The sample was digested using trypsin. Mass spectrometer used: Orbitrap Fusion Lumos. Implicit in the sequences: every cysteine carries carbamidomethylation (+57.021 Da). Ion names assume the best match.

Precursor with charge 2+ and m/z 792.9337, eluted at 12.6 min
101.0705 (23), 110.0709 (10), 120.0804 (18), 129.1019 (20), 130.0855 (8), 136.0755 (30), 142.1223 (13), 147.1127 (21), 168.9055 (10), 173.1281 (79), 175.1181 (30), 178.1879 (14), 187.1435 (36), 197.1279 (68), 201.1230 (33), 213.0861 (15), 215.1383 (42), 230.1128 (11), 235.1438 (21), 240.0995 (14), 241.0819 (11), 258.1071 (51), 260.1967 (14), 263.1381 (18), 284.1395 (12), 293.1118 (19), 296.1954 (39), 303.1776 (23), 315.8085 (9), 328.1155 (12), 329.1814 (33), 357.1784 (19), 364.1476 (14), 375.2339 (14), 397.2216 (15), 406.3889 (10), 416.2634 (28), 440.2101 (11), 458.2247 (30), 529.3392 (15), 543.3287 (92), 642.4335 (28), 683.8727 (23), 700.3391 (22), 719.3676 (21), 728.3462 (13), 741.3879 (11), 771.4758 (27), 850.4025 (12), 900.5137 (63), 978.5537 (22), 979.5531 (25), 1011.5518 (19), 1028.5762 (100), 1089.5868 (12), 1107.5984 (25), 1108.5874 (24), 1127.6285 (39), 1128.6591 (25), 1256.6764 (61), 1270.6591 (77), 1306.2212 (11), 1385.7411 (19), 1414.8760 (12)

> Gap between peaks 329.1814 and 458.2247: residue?
The difference is 129.0433, which corresponds to glutamate (E), residue mass 129.0426.

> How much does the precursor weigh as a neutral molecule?
1583.853 Da, found by subtracting 1.00728 from the m/z and multiplying the difference by 2.

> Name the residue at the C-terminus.
It is arginine (R).

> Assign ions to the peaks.
y1 +R at 175.1181 | y2 +Q at 303.1776 | y3 +L at 416.2634 | y4 +L at 529.3392 | y5 +L at 642.4335 | y6 +E at 771.4758 | y7 +E at 900.5137 | y8 +Q at 1028.5762 | y9 +V at 1127.6285 | y10 +E at 1256.6764 | b2 +SI at 201.1230 | b3 +Q at 329.1814 | b4 +E at 458.2247 | y8-NH3 at 1011.5518 | y11-H2O(2+) at 683.8727 | b4-H2O at 440.2101 | a2 at 173.1281 | internal QEV at 357.1784 | immonium Q at 101.0705

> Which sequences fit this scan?
* SIQEVQEELLLQR (0.99)

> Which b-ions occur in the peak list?
b2, b3 and b4.

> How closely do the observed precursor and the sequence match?
Against the calculated m/z of 792.9332, the error is +0.6 ppm.